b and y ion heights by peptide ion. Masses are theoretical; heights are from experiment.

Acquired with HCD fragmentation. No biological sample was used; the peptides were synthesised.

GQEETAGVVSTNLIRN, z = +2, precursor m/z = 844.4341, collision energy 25
133.06 , 0.016 (y1)
186.09 , 0.225 (b2)
289.16 , 0.289 (y2)
315.13 , 0.190 (b3)
402.25 , 0.147 (y3)
444.17 , 0.125 (b4)
515.33 , 0.060 (y4)
545.22 , 0.106 (b5)
616.26 , 0.202 (b6)
622.85 , 0.018 (y12^2+)
629.37 , 0.109 (y5)
673.28 , 0.077 (b7)
730.42 , 0.144 (y6)
751.89 , 0.033 (y14^2+)
772.35 , 0.311 (b8)
778.41 , 0.084 (b15^2+)
815.92 , 0.012 (y15^2+)
817.45 , 0.731 (y7)
871.42 , 0.162 (b9)
916.52 , 1.000 (y8)
958.45 , 0.029 (b10)
1015.59 , 0.175 (y9)
1059.50 , 0.016 (b11)
1072.61 , 0.791 (y10)
1143.65 , 0.328 (y11)
1173.54 , 0.012 (b12)
1244.70 , 0.260 (y12)
1286.62 , 0.026 (b13)
1373.74 , 0.091 (y13)
1399.71 , 0.019 (b14)
1502.78 , 0.057 (y14)

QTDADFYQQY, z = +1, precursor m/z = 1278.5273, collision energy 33
182.08 , 1.000 (y1)
310.14 , 0.848 (y2)
531.20 , 0.981 (b5)
678.27 , 0.900 (b6)

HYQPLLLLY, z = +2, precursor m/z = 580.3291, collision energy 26
182.08 , 0.298 (y1)
263.62 , 0.006 (b4^2+)
295.17 , 0.411 (y2)
301.13 , 0.015 (b2)
320.17 , 0.126 (b5^2+)
376.71 , 0.420 (b6^2+)
408.25 , 0.035 (y3)
429.19 , 0.083 (b3)
433.25 , 0.318 (b7^2+)
489.79 , 0.035 (b8^2+)
521.33 , 0.006 (y4)
526.24 , 0.004 (b4)
639.32 , 0.130 (b5)
731.47 , 0.010 (y6)
752.41 , 0.637 (b6)
865.49 , 1.000 (b7)
978.58 , 0.193 (b8)

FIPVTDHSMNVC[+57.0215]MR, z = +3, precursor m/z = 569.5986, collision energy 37
175.12 , 0.212 (y1)
261.16 , 0.129 (b2)
306.16 , 0.071 (y2)
466.19 , 0.223 (y3)
517.72 , 0.393 (y8^2+)
565.26 , 0.184 (y4)
575.23 , 0.172 (y9^2+)
625.76 , 0.530 (y10^2+)
675.29 , 0.262 (y11^2+)
679.30 , 0.435 (y5)
723.82 , 0.401 (y12^2+)
810.34 , 0.495 (y6)
897.37 , 1.000 (y7)
1034.43 , 0.446 (y8)
1149.46 , 0.176 (y9)
1250.51 , 0.258 (y10)
1349.58 , 0.044 (y11)

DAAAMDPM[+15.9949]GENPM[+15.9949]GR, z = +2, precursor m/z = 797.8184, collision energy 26
175.12 , 0.021 (y1)
187.07 , 0.107 (b2)
232.14 , 0.074 (y2)
258.11 , 0.453 (b3)
329.15 , 0.589 (b4)
379.18 , 0.011 (y3)
460.19 , 0.191 (b5)
462.19 , 0.010 (y8^2+)
476.23 , 0.260 (y4)
510.72 , 0.592 (y9^2+)
568.23 , 0.136 (y10^2+)
575.21 , 0.245 (b6)
590.27 , 0.176 (y5)
633.75 , 0.106 (y11^2+)
669.27 , 0.164 (y12^2+)
672.27 , 0.008 (b7)
704.79 , 0.132 (y13^2+)
719.31 , 0.028 (y6)
776.34 , 0.147 (y7)
819.30 , 0.050 (b8)
923.37 , 0.054 (y8)
1005.37 , 0.051 (b10)
1020.42 , 1.000 (y9)
1119.41 , 0.065 (b11)
1135.45 , 0.453 (y10)
1266.49 , 0.202 (y11)
1337.53 , 0.053 (y12)

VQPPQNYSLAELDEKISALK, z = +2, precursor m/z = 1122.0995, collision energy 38
147.11 , 0.253 (y1)
228.13 , 0.405 (b2)
260.20 , 0.282 (y2)
331.23 , 0.178 (y3)
418.27 , 0.699 (y4)
531.35 , 0.273 (y5)
659.45 , 0.215 (y6)
788.49 , 0.238 (y7)
960.01 , 0.089 (y17^2+)
1008.54 , 1.000 (y18^2+)
1016.60 , 0.189 (y9)
1145.64 , 0.170 (y10)
1216.68 , 0.296 (y11)
1416.79 , 0.087 (y13)

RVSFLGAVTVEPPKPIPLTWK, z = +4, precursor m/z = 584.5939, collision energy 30
147.11 , 0.214 (y1)
302.18 , 0.037 (b5^2+)
322.69 , 0.053 (y5^2+)
330.70 , 0.093 (b6^2+)
333.19 , 0.154 (y2)
343.21 , 0.073 (b3)
366.21 , 0.076 (b7^2+)
434.24 , 0.109 (y3)
466.27 , 0.083 (b9^2+)
490.28 , 0.730 (b4)
540.33 , 0.058 (y9^2+)
588.86 , 1.000 (y10^2+)
603.36 , 0.214 (b5)
644.38 , 0.490 (y5)
653.38 , 0.099 (y11^2+)
660.38 , 0.792 (b6)
677.38 , 0.044 (b13^2+)
702.92 , 0.065 (y12^2+)
731.42 , 0.933 (b7)
753.44 , 0.500 (y13^2+)
802.97 , 0.125 (y14^2+)
830.49 , 0.136 (b8)
854.51 , 0.198 (y7)
867.00 , 0.046 (y16^2+)
931.54 , 0.043 (b9)
1030.60 , 0.036 (b10)
1079.66 , 0.058 (y9)
1159.65 , 0.035 (b11)
1176.71 , 0.147 (y10)

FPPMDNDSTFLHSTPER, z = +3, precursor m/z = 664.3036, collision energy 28
175.12 , 0.061 (y1)
245.13 , 0.182 (b2)
363.68 , 0.025 (y6^2+)
401.21 , 0.026 (y3)
589.29 , 0.138 (y5)
702.33 , 0.026 (y12^2+)
726.35 , 0.097 (y6)
759.84 , 0.085 (y13^2+)
825.36 , 0.059 (y14^2+)
839.44 , 0.070 (y7)
873.89 , 1.000 (y15^2+)
922.42 , 0.057 (y16^2+)
1518.68 , 0.016 (y13)

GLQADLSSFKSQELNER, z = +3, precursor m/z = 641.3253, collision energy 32
171.11 , 0.370 (b2)
175.12 , 0.169 (y1)
266.15 , 0.008 (y4^2+)
299.17 , 0.331 (b3)
304.16 , 0.041 (y2)
370.21 , 0.080 (b4)
418.20 , 0.138 (y3)
438.21 , 0.022 (y7^2+)
485.24 , 0.036 (b5)
502.26 , 0.215 (y8^2+)
531.29 , 0.213 (y4)
567.79 , 0.012 (b11^2+)
575.80 , 0.154 (y9^2+)
598.32 , 0.030 (b6)
619.31 , 0.301 (y10^2+)
660.33 , 0.231 (y5)
662.83 , 0.685 (y11^2+)
719.37 , 0.466 (y12^2+)
772.38 , 0.011 (b8)
776.88 , 0.575 (y13^2+)
788.39 , 0.191 (y6)
812.40 , 1.000 (y14^2+)
875.42 , 0.807 (y7)
876.43 , 0.593 (y15^2+)
1003.52 , 0.244 (y8)
1134.58 , 0.011 (b11)
1150.59 , 0.125 (y9)
1237.62 , 0.117 (y10)
1324.65 , 0.091 (y11)
1437.73 , 0.017 (y12)
1552.76 , 0.011 (y13)

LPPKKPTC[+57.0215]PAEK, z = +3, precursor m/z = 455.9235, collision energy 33
147.11 , 0.106 (y1)
211.14 , 0.146 (b2)
444.25 , 0.062 (y4)
465.74 , 0.114 (y8^2+)
529.79 , 0.078 (y9^2+)
578.31 , 1.000 (y10^2+)
626.84 , 0.534 (y11^2+)
802.38 , 0.376 (y7)
930.47 , 0.121 (y8)

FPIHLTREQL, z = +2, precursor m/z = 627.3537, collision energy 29
132.10 , 0.043 (y1)
245.13 , 0.298 (b2)
358.21 , 0.130 (b3)
448.75 , 0.908 (y7^2+)
495.27 , 0.185 (b4)
497.78 , 0.036 (b8^2+)
505.29 , 0.203 (y8^2+)
545.30 , 0.147 (y4)
553.82 , 0.715 (y9^2+)
561.81 , 0.249 (b9^2+)
608.36 , 0.071 (b5)
646.35 , 0.457 (y5)
759.44 , 0.687 (y6)
865.50 , 0.031 (b7)
896.49 , 1.000 (y7)
994.55 , 0.029 (b8)
1009.58 , 0.542 (y8)
1106.63 , 0.058 (y9)

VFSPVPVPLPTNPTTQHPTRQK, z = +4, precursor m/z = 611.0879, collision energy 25
147.11 , 0.052 (y1)
247.14 , 0.114 (b2)
334.18 , 0.051 (b3)
431.23 , 0.049 (b4)
502.60 , 0.334 (y13^3+)
530.30 , 0.249 (b5)
540.29 , 0.036 (y14^3+)
572.64 , 0.398 (y15^3+)
597.32 , 0.222 (y10^2+)
605.67 , 0.173 (y16^3+)
627.35 , 0.117 (b6)
629.37 , 0.037 (y5)
654.34 , 0.071 (y11^2+)
704.87 , 0.065 (y12^2+)
726.42 , 0.241 (b7)
753.39 , 1.000 (y13^2+)
809.94 , 0.093 (y14^2+)
858.46 , 0.622 (y15^2+)
936.56 , 0.038 (b9)
956.52 , 0.074 (y17^2+)
995.54 , 0.033 (y8)

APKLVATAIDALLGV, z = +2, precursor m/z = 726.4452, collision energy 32
118.09 , 0.074 (y1)
169.10 , 0.038 (b2)
175.11 , 0.246 (y2)
288.19 , 0.297 (y3)
297.19 , 0.065 (b3)
341.22 , 0.019 (b7^2+)
376.74 , 0.093 (b8^2+)
401.28 , 0.029 (y4)
410.28 , 0.095 (b4)
433.28 , 0.103 (b9^2+)
472.31 , 0.005 (y5)
490.79 , 1.000 (b10^2+)
509.34 , 0.263 (b5)
526.31 , 0.391 (b11^2+)
580.38 , 0.167 (b6)
582.85 , 0.047 (b12^2+)
639.40 , 0.012 (b13^2+)
667.91 , 0.005 (b14^2+)
681.43 , 0.163 (b7)
752.47 , 0.225 (b8)
865.55 , 0.124 (b9)
980.58 , 0.177 (b10)
1051.61 , 0.548 (b11)
1164.70 , 0.386 (b12)
1277.78 , 0.021 (b13)
1334.80 , 0.014 (b14)